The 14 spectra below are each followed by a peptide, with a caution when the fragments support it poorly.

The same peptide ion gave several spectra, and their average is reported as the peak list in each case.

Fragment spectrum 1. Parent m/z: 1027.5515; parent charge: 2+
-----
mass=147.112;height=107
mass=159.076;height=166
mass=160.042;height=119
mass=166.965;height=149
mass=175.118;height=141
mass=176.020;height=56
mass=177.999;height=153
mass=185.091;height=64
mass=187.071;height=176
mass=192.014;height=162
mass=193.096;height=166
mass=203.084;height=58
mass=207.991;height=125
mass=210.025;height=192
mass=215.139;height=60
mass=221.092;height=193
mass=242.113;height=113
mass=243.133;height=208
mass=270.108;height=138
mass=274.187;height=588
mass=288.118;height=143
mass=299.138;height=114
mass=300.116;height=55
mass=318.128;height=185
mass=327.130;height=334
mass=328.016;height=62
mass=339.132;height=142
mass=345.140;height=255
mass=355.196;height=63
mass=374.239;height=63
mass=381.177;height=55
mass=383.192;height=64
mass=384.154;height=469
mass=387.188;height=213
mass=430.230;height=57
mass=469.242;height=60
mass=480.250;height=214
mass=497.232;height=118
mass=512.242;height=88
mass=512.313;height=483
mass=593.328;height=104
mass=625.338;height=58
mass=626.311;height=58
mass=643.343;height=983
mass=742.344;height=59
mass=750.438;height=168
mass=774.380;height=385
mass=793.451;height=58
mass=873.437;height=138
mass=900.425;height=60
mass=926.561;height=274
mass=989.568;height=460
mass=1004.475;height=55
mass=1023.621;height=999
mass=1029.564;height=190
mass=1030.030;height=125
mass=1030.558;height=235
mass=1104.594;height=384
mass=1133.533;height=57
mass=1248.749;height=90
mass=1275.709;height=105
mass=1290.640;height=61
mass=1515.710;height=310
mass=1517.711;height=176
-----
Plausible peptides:
1) AVEGKGYYYPPTLLLDVR (60%)
Labelled peaks:
- 175.12: y_1
- 274.19: y_2
- 384.15: int. GYY
- 512.24: int. KGYY
- 512.31: y_9^2
- 926.56: y_8
- 1023.62: y_9

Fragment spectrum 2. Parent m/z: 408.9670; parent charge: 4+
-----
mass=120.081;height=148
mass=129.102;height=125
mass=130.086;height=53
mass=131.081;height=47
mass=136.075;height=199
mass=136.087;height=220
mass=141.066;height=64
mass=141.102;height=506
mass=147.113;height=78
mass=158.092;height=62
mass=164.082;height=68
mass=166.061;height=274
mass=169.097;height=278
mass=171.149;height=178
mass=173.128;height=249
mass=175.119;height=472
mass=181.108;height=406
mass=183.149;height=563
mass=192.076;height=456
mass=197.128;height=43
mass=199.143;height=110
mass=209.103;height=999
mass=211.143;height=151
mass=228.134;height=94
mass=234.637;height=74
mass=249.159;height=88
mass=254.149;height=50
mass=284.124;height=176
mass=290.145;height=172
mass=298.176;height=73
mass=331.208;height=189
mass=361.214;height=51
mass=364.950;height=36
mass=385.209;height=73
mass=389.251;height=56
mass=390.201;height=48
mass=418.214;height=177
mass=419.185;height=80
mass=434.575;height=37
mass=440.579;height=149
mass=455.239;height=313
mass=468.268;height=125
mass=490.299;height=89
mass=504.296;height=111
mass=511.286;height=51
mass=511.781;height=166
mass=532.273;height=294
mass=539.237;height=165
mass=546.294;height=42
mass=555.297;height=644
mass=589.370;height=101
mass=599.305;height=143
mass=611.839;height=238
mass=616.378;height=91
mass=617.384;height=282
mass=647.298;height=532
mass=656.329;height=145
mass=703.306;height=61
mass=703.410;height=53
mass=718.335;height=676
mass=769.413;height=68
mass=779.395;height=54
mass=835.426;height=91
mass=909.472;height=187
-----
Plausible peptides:
1) AHPLSLGM[+57.0215]LGMHGVR (85%)
2) [+57.0215]-AHPLSLGMLGMHGVR (15%)
PTMs: carbamidomethylation on M8 | Elemental formula: C70H117N23O18S2 | Bond coverage: 7 of 14 | Protein's organism: Escherichia coli
Labelled peaks under the best match:
- 158.09: y_1-NH3
- 175.12: y_1
- 181.11: a_2
- 209.10: b_2
- 234.64: y_4^2
- 298.18: int. PLS
- 331.21: y_3
- 385.21: y_7^2
- 468.27: y_4
- 599.31: y_5
- 656.33: y_6
- 769.41: y_7

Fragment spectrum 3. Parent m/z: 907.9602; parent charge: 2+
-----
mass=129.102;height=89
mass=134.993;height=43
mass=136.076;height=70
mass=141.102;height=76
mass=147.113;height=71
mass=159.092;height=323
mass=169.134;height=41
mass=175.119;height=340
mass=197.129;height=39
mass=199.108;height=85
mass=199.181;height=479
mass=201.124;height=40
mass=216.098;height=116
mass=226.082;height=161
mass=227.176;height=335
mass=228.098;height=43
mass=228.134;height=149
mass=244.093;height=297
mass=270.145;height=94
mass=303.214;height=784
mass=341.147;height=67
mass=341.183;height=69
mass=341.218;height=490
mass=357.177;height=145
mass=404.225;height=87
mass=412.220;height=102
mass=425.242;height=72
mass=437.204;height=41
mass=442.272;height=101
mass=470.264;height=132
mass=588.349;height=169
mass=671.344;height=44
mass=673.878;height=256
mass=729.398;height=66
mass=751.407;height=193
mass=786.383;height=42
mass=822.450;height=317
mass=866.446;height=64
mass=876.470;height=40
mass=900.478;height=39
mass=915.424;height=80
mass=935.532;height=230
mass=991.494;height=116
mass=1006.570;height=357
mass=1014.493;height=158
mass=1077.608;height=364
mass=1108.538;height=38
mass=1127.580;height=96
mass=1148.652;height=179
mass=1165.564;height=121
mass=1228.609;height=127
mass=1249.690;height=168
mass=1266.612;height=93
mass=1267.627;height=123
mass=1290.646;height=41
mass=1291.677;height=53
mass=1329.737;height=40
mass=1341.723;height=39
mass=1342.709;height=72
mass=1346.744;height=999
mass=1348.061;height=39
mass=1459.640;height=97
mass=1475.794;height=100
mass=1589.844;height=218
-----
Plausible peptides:
1) GSTVELTIVEDDNPAVR (90%)
PTMs: none | Elemental formula: C76H127N21O30 | Bond coverage: 9 of 16 | Protein's organism: Escherichia coli
Labelled peaks:
- 175.12: y_1
- 228.10: b_3-H2O
- 425.24: y_4-NH3
- 442.27: y_4
- 671.34: y_6
- 786.38: y_7
- 900.48: b_9
- 915.42: y_8
- 1014.49: y_9
- 1127.58: y_10
- 1228.61: y_11
- 1341.72: y_12

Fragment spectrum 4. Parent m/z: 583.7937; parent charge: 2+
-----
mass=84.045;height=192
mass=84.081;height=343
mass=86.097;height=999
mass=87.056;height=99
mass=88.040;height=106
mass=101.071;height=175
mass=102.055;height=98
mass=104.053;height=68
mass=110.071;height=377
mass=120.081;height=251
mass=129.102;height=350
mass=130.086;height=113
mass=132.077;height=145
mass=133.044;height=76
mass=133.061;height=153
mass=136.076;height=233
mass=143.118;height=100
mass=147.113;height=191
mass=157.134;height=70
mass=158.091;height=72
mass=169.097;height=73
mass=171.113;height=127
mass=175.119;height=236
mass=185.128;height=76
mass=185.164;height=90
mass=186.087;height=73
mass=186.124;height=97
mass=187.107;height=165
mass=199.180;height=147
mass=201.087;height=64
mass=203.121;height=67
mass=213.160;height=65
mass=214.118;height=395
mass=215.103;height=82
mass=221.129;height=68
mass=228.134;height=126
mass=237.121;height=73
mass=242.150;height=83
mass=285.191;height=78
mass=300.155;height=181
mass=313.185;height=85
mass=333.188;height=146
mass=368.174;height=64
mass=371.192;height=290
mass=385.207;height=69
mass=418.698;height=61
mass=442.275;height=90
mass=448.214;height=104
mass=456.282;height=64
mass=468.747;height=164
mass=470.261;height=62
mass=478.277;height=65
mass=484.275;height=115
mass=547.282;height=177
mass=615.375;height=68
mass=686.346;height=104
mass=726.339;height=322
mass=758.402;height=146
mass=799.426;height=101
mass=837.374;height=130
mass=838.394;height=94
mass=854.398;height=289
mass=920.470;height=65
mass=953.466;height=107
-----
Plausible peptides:
1) GGVVQY[+15.9949]VDASR (99%)
PTMs: oxidation on Y6 | Elemental formula: C49H79N15O18 | Bond coverage: 7 of 10 | Protein's organism: Escherichia coli
Labelled peaks:
- 84.05: Imm-Q-NH3
- 87.06: a_2
- 88.04: Imm-D
- 101.07: Imm-Q
- 136.08: Imm-Y
- 158.09: y_1-NH3
- 175.12: y_1
- 186.12: a_3
- 214.12: b_3
- 285.19: a_4
- 313.19: b_4
- 333.19: y_3
- 418.70: y_7-H2O^2
- 448.21: y_4
- 547.28: y_5
- 726.34: y_6
- 837.37: y_7-NH3
- 854.40: y_7
- 953.47: y_8

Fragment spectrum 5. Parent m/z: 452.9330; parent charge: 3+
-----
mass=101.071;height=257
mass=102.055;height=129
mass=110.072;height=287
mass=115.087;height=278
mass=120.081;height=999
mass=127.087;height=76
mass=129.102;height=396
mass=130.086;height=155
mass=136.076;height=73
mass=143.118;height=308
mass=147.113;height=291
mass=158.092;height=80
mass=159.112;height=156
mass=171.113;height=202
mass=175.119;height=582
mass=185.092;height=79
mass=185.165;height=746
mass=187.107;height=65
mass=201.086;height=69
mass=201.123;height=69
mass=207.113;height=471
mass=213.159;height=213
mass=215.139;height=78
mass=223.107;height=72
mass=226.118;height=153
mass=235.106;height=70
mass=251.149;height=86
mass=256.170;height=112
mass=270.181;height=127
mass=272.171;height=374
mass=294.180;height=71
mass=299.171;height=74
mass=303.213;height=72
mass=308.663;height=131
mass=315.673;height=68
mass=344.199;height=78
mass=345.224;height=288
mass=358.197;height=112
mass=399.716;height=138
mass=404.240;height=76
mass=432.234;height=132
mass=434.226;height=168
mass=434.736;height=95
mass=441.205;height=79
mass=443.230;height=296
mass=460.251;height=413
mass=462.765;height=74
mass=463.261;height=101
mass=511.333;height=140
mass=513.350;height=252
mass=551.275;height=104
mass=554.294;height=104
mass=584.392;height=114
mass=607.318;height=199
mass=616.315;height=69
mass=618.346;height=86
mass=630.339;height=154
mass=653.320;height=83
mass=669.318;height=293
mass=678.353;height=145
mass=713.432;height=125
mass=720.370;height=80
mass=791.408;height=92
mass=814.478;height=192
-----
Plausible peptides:
1) IVGL[+31.9898]QTEAPLKR (99%)
PTMs: dioxidation on L4 | Elemental formula: C59H105N17O19 | Bond coverage: 8 of 11 | Protein's organism: Escherichia coli
Labelled peaks:
- 101.07: Imm-Q
- 102.06: Imm-E
- 158.09: y_1-NH3
- 175.12: y_1
- 185.17: a_2
- 213.16: b_2
- 270.18: b_3
- 303.21: y_2
- 462.77: y_8-H2O^2
- 463.26: y_8-NH3^2
- 513.35: y_4
- 584.39: y_5
- 713.43: y_6
- 814.48: y_7

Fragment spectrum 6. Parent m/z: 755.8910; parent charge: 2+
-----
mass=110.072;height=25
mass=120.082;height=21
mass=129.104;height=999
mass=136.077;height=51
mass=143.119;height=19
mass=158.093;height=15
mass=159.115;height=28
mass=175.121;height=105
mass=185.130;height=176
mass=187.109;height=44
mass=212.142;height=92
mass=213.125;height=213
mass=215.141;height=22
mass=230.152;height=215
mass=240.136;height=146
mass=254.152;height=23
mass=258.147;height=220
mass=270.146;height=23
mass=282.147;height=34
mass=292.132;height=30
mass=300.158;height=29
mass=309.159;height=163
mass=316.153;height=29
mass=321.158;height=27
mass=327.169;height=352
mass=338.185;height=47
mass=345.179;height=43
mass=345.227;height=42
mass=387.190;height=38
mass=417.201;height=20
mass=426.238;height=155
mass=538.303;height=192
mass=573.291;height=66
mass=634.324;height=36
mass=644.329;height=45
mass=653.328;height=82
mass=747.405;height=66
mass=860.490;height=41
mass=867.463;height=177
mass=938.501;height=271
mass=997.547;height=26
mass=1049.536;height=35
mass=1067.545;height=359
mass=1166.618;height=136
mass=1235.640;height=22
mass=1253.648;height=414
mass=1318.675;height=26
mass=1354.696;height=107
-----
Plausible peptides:
1) [+57.0215]-VTSVEAITDTVYR (99%)
PTMs: carbamidomethylation on the N-terminus | Elemental formula: C65H107N17O24 | Bond coverage: 10 of 12 | Protein's organism: Escherichia coli
Labelled peaks:
- 129.10: a_1
- 136.08: Imm-Y
- 158.09: y_1-NH3
- 159.12: int. SV-CO
- 175.12: y_1
- 185.13: int. AI
- 187.11: int. SV
- 215.14: int. IT
- 230.15: a_2
- 240.14: b_2-H2O
- 258.15: b_2
- 282.15: int. VEA-H2O
- 300.16: int. VEA
- 316.15: int. SVE
- 321.16: y_2-NH3
- 327.17: b_3-H2O
- 338.19: y_2
- 345.18: b_3
- 387.19: int. SVEA
- 417.20: int. TSVE
- 426.24: b_4-H2O
- 538.30: y_4
- 573.29: b_5
- 644.33: b_6
- 653.33: y_5
- 867.46: y_7
- 938.50: y_8
- 1049.54: y_9-H2O
- 1067.55: y_9
- 1166.62: y_10
- 1235.64: y_11-H2O
- 1253.65: y_11
- 1318.68: b_12-H2O
- 1354.70: y_12

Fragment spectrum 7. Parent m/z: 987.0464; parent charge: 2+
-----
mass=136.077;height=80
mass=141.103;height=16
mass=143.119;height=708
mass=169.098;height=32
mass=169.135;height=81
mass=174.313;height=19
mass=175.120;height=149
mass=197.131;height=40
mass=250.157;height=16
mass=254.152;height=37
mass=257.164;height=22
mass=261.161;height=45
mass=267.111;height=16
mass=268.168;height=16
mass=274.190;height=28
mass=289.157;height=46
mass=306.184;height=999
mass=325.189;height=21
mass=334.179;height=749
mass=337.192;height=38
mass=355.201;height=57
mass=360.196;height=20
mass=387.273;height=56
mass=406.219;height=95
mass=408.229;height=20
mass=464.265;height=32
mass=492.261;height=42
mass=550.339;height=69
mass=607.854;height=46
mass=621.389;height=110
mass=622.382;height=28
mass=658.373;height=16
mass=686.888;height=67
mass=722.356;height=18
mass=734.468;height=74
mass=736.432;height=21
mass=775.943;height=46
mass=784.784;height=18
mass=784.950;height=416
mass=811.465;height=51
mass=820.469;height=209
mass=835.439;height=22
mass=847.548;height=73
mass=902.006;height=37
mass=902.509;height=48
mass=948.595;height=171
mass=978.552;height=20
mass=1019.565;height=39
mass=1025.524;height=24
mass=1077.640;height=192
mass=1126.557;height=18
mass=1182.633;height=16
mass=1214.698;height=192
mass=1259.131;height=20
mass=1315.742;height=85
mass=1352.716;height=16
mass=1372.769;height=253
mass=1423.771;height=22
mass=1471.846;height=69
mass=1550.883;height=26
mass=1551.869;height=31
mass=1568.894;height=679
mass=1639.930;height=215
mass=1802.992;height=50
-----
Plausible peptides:
1) [+57.0215]-IYAPVGTHETLLAYLVR (99%)
PTMs: carbamidomethylation on the N-terminus | Elemental formula: C92H145N23O25 | Bond coverage: 15 of 16 | Protein's organism: Escherichia coli
Labelled peaks:
- 136.08: Imm-Y
- 141.10: int. AP-CO
- 143.12: a_1
- 169.10: int. AP
- 169.14: int. PV-CO
- 175.12: y_1
- 197.13: int. PV
- 254.15: int. PVG
- 257.16: y_2-NH3
- 267.11: int. HE
- 268.17: int. APV
- 274.19: y_2
- 306.18: a_2
- 325.19: int. APVG
- 334.18: b_2
- 355.20: int. PVGT
- 387.27: y_3
- 492.26: int. PVGTH
- 550.34: y_4
- 607.85: y_10^2
- 686.89: y_12^2
- 734.47: y_6
- 775.94: y_14-H2O^2
- 784.95: y_14^2
- 811.47: y_15-H2O^2
- 820.47: y_15^2
- 847.55: y_7
- 902.01: y_16^2
- 902.51: y_16^2 13C
- 948.60: y_8
- 1077.64: y_9
- 1126.56: b_10
- 1214.70: y_10
- 1315.74: y_11
- 1372.77: y_12
- 1423.77: b_13
- 1471.85: y_13
- 1550.88: y_14-H2O
- 1551.87: y_14-NH3
- 1568.89: y_14
- 1639.93: y_15
- 1802.99: y_16

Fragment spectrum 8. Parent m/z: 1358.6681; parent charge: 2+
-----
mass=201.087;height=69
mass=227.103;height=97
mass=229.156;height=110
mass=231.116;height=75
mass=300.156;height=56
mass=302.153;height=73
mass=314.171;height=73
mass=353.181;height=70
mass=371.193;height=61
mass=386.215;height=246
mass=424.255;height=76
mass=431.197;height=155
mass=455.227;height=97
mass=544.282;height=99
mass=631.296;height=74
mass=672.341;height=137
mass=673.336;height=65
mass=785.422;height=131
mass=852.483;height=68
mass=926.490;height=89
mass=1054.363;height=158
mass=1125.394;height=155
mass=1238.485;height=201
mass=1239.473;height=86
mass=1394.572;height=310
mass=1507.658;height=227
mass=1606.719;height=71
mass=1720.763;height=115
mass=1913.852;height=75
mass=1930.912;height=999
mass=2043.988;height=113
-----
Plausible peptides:
1) MVAELQLPINVIGVLAGC[+119.0041]ENM[+15.9949]PGGR (85%)
PTMs: cysteinylation on C18 and oxidation on M21 | Elemental formula: C114H194N32O36S4 | Bond coverage: 7 of 24 | Protein's organism: Escherichia coli
Labelled peaks:
- 231.12: b_2
- 300.16: int. VAE
- 302.15: b_3
- 314.17: int. AEL
- 353.18: int. ELQ-H2O
- 371.19: int. ELQ
- 386.22: y_4
- 424.26: int. PINV
- 431.20: b_4
- 544.28: b_5
- 672.34: b_6
- 673.34: b_6 13C
- 785.42: b_7

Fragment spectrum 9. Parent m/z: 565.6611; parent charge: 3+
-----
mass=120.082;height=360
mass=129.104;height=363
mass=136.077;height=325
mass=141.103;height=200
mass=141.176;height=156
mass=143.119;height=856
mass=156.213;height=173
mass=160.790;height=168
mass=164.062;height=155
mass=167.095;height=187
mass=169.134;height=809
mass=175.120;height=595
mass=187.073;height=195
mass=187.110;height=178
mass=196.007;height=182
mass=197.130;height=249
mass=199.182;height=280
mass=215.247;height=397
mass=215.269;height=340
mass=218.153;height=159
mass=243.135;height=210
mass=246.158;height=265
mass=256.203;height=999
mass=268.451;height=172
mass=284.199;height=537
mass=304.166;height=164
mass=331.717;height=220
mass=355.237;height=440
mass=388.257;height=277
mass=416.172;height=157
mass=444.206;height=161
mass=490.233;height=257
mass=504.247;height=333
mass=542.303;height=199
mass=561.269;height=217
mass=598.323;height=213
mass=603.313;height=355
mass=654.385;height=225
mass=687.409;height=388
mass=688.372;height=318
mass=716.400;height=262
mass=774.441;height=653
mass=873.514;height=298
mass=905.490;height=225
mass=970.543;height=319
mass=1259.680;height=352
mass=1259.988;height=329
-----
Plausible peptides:
1) [+57.0215]-LLAGELAPVSGEIGLAK (99%)
PTMs: carbamidomethylation on the N-terminus | Elemental formula: C76H131N19O24 | Bond coverage: 9 of 16 | Protein's organism: Escherichia coli
Labelled peaks:
- 129.10: y_1-H2O
- 143.12: a_1
- 218.15: y_2
- 256.20: a_2
- 284.20: b_2
- 355.24: b_3
- 388.26: y_4
- 654.39: b_6
- 687.41: y_7
- 774.44: y_8
- 873.51: y_9
- 970.54: y_10

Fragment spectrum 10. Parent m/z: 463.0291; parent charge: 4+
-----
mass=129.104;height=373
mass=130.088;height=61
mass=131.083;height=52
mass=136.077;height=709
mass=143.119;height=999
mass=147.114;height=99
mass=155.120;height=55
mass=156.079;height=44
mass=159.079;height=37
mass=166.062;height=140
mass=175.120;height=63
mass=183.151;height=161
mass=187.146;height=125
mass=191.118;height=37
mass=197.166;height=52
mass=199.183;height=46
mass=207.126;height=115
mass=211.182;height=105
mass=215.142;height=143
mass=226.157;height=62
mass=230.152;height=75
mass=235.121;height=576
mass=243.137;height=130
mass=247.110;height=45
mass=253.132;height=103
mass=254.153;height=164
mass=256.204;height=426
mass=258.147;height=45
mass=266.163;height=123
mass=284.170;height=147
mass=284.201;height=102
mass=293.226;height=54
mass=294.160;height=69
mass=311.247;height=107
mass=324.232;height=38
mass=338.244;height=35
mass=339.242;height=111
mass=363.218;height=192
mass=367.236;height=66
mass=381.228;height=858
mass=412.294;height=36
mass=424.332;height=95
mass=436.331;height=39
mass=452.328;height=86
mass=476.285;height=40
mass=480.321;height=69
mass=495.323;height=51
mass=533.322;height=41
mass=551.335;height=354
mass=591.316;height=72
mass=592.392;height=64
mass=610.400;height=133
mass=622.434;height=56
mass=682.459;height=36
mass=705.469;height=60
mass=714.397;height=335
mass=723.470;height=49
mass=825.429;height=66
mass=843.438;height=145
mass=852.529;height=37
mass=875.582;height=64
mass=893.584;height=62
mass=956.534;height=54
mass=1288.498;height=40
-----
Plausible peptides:
1) [+57.0215]-LIKPLLGTLEYGLPHK (98%)
PTMs: carbamidomethylation on the N-terminus | Elemental formula: C88H145N21O22 | Bond coverage: 10 of 15 | Protein's organism: Escherichia coli
Labelled peaks:
- 129.10: y_1-H2O
- 130.09: y_1-NH3
- 131.08: int. GT-CO
- 136.08: Imm-Y
- 143.12: a_1
- 147.11: y_1
- 159.08: int. GT
- 187.15: int. TL-CO
- 191.12: y_3^2
- 207.13: int. PH-CO
- 215.14: int. TL
- 226.16: int. KP
- 235.12: int. PH
- 243.14: int. LE
- 256.20: a_2
- 266.16: y_2-H2O
- 284.17: y_2
- 284.20: b_2
- 324.23: int. PLL
- 339.24: int. IKP
- 363.22: y_3-H2O
- 381.23: y_3
- 412.29: b_3
- 452.33: int. IKPL
- 495.32: b_9-NH3^2
- 551.34: y_5
- 622.43: b_5
- 714.40: y_6
- 825.43: y_7-H2O
- 843.44: y_7
- 875.58: b_8-H2O
- 893.58: b_8
- 956.53: y_8

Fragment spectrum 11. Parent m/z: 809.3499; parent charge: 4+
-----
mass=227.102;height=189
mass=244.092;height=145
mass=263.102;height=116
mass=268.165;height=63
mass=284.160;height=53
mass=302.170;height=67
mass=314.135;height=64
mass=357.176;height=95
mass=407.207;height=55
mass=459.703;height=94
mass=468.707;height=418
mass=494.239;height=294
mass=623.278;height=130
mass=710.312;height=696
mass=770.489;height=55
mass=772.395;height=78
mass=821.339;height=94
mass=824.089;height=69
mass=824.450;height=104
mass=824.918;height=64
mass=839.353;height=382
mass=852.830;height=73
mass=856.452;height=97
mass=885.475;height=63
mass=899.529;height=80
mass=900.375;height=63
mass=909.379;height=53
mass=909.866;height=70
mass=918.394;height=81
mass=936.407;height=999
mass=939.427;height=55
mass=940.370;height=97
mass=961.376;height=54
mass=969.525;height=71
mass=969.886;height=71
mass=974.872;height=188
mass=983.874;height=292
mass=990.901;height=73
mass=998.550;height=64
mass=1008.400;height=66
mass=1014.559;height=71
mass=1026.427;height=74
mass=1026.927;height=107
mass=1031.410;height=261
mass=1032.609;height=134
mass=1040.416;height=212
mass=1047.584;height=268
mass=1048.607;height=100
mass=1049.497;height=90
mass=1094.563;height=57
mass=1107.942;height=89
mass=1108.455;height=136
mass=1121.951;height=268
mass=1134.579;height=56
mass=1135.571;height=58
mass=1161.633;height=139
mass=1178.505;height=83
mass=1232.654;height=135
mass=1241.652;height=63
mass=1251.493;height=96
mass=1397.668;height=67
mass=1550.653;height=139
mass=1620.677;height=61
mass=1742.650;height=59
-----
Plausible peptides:
1) FDFPDRDDENWLC[+31.9898]HSLYLPESESMTR (70%)
2) FDFPDRDDENW[+31.9898]LCHSLYLPESESMTR (20%)
Protein's organism: Escherichia coli
Labelled peaks under the best match:
- 227.10: int. PE
- 244.09: int. EN
- 263.10: b_2
- 314.14: int. PES
- 407.21: y_3
- 459.70: y_8-H2O^2
- 468.71: y_8^2
- 494.24: y_4
- 623.28: y_5
- 710.31: y_6
- 821.34: y_7-H2O
- 839.35: y_7
- 918.39: y_8-H2O
- 936.41: y_8
- 1008.40: b_8
- 1049.50: y_9
- 1251.49: b_10
- 1550.65: b_12

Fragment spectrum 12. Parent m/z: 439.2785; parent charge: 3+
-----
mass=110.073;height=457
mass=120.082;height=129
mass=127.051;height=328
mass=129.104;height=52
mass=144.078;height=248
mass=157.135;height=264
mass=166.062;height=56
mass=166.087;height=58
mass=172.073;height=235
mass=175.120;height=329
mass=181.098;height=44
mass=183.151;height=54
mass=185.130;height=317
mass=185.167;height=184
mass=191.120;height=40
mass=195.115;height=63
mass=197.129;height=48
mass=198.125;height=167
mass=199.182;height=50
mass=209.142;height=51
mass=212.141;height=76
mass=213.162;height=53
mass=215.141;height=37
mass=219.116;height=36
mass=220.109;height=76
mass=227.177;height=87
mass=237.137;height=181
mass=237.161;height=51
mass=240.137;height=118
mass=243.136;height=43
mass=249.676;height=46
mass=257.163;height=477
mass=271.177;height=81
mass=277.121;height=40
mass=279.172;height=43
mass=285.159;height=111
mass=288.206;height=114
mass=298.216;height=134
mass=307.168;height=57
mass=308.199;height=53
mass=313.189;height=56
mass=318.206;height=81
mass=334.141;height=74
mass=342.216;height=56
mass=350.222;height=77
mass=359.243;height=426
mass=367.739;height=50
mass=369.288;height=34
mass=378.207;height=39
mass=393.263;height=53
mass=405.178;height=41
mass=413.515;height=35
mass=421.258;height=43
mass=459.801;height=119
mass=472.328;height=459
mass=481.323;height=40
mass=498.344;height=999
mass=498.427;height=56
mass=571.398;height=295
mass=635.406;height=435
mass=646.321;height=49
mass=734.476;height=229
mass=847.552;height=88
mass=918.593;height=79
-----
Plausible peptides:
1) [+57.0215]-NLLAIVHPILR (99%)
PTMs: carbamidomethylation on the N-terminus | Elemental formula: C61H106N18O14 | Bond coverage: 9 of 10 | Protein's organism: Escherichia coli
Labelled peaks:
- 110.07: Imm-H
- 144.08: a_1
- 157.14: int. LA-CO
- 172.07: b_1
- 175.12: y_1
- 185.13: int. LA
- 185.17: int. IV-CO
- 199.18: int. LL-CO
- 209.14: int. VH-CO
- 213.16: int. IV
- 227.18: int. LL
- 237.14: int. VH
- 249.68: y_4^2
- 257.16: a_2
- 271.18: y_2-NH3
- 285.16: b_2
- 288.21: y_2
- 298.22: int. LLA
- 318.21: y_5^2
- 350.22: int. IVH
- 367.74: y_6^2
- 421.26: int. AIVH
- 459.80: y_8^2
- 481.32: y_4-NH3
- 498.34: y_4
- 635.41: y_5
- 734.48: y_6
- 847.55: y_7
- 918.59: y_8

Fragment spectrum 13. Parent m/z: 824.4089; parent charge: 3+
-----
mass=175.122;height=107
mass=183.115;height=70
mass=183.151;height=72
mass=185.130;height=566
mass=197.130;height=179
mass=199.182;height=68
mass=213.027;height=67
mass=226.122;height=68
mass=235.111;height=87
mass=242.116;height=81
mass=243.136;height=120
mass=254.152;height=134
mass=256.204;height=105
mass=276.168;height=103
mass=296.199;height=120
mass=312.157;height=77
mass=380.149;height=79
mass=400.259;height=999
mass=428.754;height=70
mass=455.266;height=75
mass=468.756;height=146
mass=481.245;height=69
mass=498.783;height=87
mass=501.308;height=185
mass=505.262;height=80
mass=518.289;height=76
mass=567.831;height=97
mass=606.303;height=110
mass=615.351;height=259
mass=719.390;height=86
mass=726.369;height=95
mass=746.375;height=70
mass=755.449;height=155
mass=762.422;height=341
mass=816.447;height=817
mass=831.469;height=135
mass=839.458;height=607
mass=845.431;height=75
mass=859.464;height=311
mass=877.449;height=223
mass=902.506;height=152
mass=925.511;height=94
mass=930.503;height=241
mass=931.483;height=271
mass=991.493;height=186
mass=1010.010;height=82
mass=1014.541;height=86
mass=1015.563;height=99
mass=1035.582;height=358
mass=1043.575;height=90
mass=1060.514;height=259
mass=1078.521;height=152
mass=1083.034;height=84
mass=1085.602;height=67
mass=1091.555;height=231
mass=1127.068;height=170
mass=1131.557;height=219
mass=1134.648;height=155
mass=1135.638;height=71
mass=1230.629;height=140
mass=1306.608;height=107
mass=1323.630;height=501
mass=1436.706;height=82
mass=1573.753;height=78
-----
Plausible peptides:
1) IAYDTLVM[+57.0215]ALGSTSNDFNTPGVK (80%)
2) IAYD[+57.0215]TLVMALGSTSNDFNTPGVK (10%)
Protein's organism: Escherichia coli
Labelled peaks under the best match:
- 185.13: b_2
- 254.15: int. PGV
- 380.15: int. YDT
- 400.26: y_4
- 501.31: y_5
- 615.35: y_6
- 762.42: y_7
- 877.45: y_8
- 991.49: y_9
- 1060.51: y_10-H2O
- 1078.52: y_10
- 1306.61: y_13-NH3
- 1323.63: y_13
- 1436.71: y_14

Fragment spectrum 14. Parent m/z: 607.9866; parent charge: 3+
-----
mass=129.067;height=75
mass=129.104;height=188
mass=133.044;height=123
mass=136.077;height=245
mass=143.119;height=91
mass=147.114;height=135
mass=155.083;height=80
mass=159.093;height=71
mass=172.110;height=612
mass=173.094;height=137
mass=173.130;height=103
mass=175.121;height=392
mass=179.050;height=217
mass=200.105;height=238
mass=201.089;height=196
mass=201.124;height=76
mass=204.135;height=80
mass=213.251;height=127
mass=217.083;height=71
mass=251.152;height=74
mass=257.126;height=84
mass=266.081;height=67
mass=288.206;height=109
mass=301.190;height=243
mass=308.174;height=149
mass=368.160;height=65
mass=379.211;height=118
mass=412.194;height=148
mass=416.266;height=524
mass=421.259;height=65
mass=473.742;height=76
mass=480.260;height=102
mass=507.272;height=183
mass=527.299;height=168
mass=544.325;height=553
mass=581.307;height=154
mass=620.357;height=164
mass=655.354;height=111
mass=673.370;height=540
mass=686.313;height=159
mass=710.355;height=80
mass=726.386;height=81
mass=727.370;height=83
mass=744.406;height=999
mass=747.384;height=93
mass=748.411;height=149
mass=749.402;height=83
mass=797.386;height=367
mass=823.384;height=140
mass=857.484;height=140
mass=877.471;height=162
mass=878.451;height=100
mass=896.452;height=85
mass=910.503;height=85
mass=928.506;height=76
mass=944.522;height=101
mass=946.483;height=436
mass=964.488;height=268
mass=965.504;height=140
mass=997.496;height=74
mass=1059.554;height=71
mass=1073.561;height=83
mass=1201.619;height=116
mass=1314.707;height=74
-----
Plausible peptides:
1) [+58.0055]-AAGLHLQESIAEQGALR (99%)
PTMs: carboxymethylation on the N-terminus | Elemental formula: C77H128N24O27 | Bond coverage: 13 of 16 | Protein's organism: Escherichia coli
Labelled peaks:
- 129.07: int. AG
- 173.09: a_2
- 173.13: int. SI-CO
- 175.12: y_1
- 201.09: b_2
- 201.12: int. SI
- 217.08: int. ES
- 251.15: int. LH
- 257.13: int. QGA
- 288.21: y_2
- 308.17: int. GLH
- 379.21: int. HLQ
- 416.27: y_4
- 421.26: int. GLHL
- 527.30: y_5-NH3
- 544.33: y_5
- 655.35: y_6-H2O
- 673.37: y_6
- 726.39: y_13^2
- 727.37: y_7-NH3
- 744.41: y_7
- 749.40: b_7
- 857.48: y_8
- 878.45: b_8
- 944.52: y_9
- 1073.56: y_10
- 1201.62: y_11
- 1314.71: y_12

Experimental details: Source species: Escherichia coli. Fragmented using HCD.